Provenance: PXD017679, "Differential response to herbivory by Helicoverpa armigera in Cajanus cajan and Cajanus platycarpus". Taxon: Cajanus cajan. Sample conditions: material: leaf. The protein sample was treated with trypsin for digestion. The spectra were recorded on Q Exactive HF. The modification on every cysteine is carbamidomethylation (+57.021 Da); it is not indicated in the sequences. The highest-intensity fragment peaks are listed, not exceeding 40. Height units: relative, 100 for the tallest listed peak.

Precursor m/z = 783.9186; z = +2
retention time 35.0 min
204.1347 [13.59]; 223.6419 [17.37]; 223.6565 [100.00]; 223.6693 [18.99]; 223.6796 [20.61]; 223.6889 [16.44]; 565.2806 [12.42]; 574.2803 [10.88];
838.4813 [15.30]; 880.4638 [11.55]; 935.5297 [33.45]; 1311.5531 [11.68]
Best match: FIQENPPPKPSAGGK
ID confidence: low, 60%
Observed mass: 1565.823 Da
Fragment assignments: y2 +GK (204.1347), y9 (838.4813), y10 +P (935.5297)